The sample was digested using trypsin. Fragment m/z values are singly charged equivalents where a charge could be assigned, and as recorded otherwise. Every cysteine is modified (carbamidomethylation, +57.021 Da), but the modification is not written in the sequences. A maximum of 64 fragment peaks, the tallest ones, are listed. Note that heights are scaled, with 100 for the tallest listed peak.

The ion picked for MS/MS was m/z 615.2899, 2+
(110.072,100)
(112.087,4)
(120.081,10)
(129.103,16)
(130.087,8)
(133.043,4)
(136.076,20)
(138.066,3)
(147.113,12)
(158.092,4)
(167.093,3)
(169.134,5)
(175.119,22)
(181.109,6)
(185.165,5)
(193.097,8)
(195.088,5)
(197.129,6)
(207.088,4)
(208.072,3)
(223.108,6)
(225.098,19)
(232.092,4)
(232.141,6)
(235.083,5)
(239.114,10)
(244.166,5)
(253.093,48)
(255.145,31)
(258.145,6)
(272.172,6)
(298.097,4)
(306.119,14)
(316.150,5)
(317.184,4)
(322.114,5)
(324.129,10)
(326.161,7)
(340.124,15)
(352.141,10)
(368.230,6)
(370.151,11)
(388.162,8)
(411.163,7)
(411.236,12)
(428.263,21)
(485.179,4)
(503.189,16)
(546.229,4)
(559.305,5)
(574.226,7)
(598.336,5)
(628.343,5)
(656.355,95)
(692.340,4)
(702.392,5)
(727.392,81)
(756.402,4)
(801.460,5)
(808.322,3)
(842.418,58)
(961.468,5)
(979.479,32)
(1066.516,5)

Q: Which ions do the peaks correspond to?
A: y1 175.119; y2 232.141; y4 428.263; y5 559.305; y6 656.355; y7 727.392; y8 842.418; y9 979.479; y10 1066.516; b3 388.162; b4 503.189; b5 574.226; y1-NH3 158.092; y4-NH3 411.236; y9-H2O 961.468; b3-H2O 370.151; b4-H2O 485.179; a2 223.108; a5 546.229; internal-PV-CO 169.134; internal-PV 197.129; internal-SH-H2O 207.088; internal-SH 225.098; internal-HD 253.093; internal-SHD-H2O 322.114; internal-HDA 324.129; internal-SHD 340.124; internal-SHDA 411.163; imm(H) 110.072; imm(R-NH3) 112.087; imm(Y) 136.076

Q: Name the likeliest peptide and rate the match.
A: YSHDAPMPVGR
Confidence: 0.99